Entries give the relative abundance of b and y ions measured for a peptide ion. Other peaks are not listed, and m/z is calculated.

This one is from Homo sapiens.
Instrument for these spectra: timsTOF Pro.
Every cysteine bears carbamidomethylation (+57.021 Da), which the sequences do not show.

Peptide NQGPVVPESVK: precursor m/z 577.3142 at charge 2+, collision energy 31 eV
243.109 = 32 b(2);
246.181 = 15 y(2);
300.130 = 24 b(3);
333.213 = 17 y(3);
462.256 = 3 y(4);
496.251 = 25 b(5);
559.309 = 100 y(5);
595.320 = 16 b(6);
658.377 = 50 y(6);
757.445 = 11 y(7);
854.498 = 36 y(8);
911.520 = 30 y(9)

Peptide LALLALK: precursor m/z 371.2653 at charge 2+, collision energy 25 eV
260.197 = 80 y(2);
298.213 = 100 b(3);
331.234 = 56 y(3);
411.297 = 58 b(4);
444.318 = 80 y(4);
557.402 = 63 y(5);
628.439 = 52 y(6)

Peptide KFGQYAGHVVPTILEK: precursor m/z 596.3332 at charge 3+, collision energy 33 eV
276.155 = 34 y(2);
389.239 = 33 y(3);
445.219 = 67 b(8)^2;
461.251 = 51 b(4);
494.754 = 79 b(9)^2;
502.324 = 56 y(4);
518.313 = 27 y(9)^2;
544.288 = 20 b(10)^2;
546.824 = 44 y(10)^2;
592.814 = 58 b(11)^2;
603.371 = 20 y(5);
624.314 = 38 b(5);
643.338 = 32 b(12)^2;
695.351 = 30 b(6);
699.880 = 62 b(13)^2;
700.424 = 100 y(6);
727.904 = 7 y(13)^2;
752.373 = 31 b(7);
756.414 = 43 y(14)^2;
756.422 = 37 b(14)^2;
799.492 = 52 y(7);
829.949 = 31 y(15)^2;
889.432 = 30 b(8);
898.561 = 8 y(8);
988.500 = 32 b(9);
1035.620 = 20 y(9);
1087.568 = 24 b(10);
1092.641 = 23 y(10);
1163.678 = 35 y(11);
1326.742 = 7 y(12)

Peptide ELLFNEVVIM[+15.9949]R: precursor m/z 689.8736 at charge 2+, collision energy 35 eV
243.134 = 38 b(2);
322.154 = 30 y(2);
356.218 = 78 b(3);
435.238 = 35 y(3);
503.286 = 26 b(4);
534.307 = 72 y(4);
617.329 = 11 b(5);
633.375 = 100 y(5);
746.372 = 22 b(6);
762.418 = 67 y(6);
845.440 = 17 b(7);
876.461 = 79 y(7);
1023.529 = 75 y(8);
1136.613 = 38 y(9);
1249.697 = 43 y(10)

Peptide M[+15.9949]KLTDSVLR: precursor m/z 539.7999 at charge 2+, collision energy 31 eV
276.138 = 34 b(2);
288.203 = 15 y(2);
387.271 = 5 y(3);
389.222 = 42 b(3);
474.303 = 40 y(4);
490.269 = 17 b(4);
589.330 = 26 y(5);
605.296 = 4 b(5);
690.378 = 65 y(6);
692.328 = 12 b(6);
791.397 = 4 b(7);
803.462 = 100 y(7);
904.481 = 5 b(8);
931.557 = 18 y(8)

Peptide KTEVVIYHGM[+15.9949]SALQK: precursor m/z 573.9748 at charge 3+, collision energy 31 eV
275.171 = 62 y(2);
359.193 = 16 b(3);
388.255 = 18 y(3);
444.224 = 59 y(8)^2;
458.261 = 42 b(4);
459.293 = 24 y(4);
485.771 = 38 b(8)^2;
514.282 = 62 b(9)^2;
525.755 = 47 y(9)^2;
546.325 = 8 y(5);
557.329 = 56 b(5);
582.298 = 47 y(10)^2;
587.800 = 100 b(10)^2;
631.316 = 46 b(11)^2;
631.832 = 56 y(11)^2;
666.834 = 66 b(12)^2;
670.413 = 81 b(6);
681.366 = 29 y(12)^2;
693.360 = 45 y(6);
723.377 = 21 b(13)^2;
745.887 = 18 y(13)^2;
750.381 = 93 y(7);
787.406 = 29 b(14)^2;
796.411 = 51 y(14)^2;
833.477 = 33 b(7);
887.440 = 28 y(8);
970.536 = 14 b(8);
1050.504 = 50 y(9);
1163.588 = 27 y(10);
1262.656 = 25 y(11)

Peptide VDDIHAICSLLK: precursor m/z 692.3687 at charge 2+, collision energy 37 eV
215.103 = 22 b(2);
260.197 = 27 y(2);
330.130 = 42 b(3);
373.281 = 29 y(3);
443.214 = 4 b(4);
460.313 = 23 y(4);
580.273 = 42 b(5);
620.344 = 23 y(5);
651.310 = 100 b(6);
733.428 = 60 y(6);
764.394 = 43 b(7);
804.465 = 74 y(7);
941.524 = 24 y(8);
1011.456 = 10 b(9);
1054.608 = 11 y(9);
1124.541 = 49 b(10);
1237.625 = 18 b(11)

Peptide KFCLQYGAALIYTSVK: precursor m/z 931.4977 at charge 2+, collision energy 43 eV
246.181 = 49 y(2);
276.171 = 28 b(2);
333.213 = 37 y(3);
434.261 = 62 y(4);
436.201 = 29 b(3);
549.285 = 60 b(4);
597.324 = 100 y(5);
677.344 = 92 b(5);
710.408 = 78 y(6);
823.492 = 41 y(7);
840.407 = 65 b(6);
894.529 = 19 y(8);
897.429 = 31 b(7);
965.567 = 43 y(9);
968.466 = 31 b(8);
1022.588 = 6 y(10);
1039.503 = 6 b(9);
1152.587 = 29 b(10);
1185.651 = 31 y(11);
1265.671 = 13 b(11);
1313.710 = 29 y(12);
1426.794 = 7 y(13);
1428.734 = 32 b(12);
1586.825 = 28 y(14)

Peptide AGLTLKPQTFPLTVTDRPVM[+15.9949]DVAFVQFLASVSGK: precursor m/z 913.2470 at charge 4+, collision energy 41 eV
242.150 = 61 b(3);
291.166 = 69 y(3);
343.198 = 49 b(4);
390.235 = 54 y(4);
405.248 = 47 b(8)^2;
456.282 = 78 b(5);
468.761 = 50 y(9)^2;
477.267 = 77 y(5);
518.295 = 77 y(10)^2;
529.306 = 38 b(10)^2;
548.304 = 74 y(6);
577.832 = 55 b(11)^2;
584.377 = 36 b(6);
634.374 = 69 b(12)^2;
661.388 = 100 y(7);
684.898 = 46 b(13)^2;
734.396 = 9 y(14)^2;
808.456 = 67 y(8);
809.488 = 37 b(8);
857.448 = 33 y(16)^2;
905.974 = 29 y(17)^2;
910.536 = 47 b(9);
920.520 = 46 b(17)^2;
936.515 = 79 y(9);
969.046 = 50 b(18)^2;
1035.583 = 38 y(10);
1057.604 = 78 b(10);
1092.062 = 75 y(20)^2;
1092.098 = 53 b(20)^2;
1141.596 = 45 y(21)^2;
1149.612 = 32 b(21)^2;
1182.652 = 26 y(11);
1192.120 = 20 y(22)^2;
1199.146 = 29 b(22)^2;
1234.665 = 49 b(23)^2;
1248.662 = 9 y(23)^2;
1253.689 = 35 y(12);
1297.188 = 33 y(24)^2;
1308.199 = 33 b(24)^2;
1357.733 = 34 b(25)^2;
1421.762 = 17 b(26)^2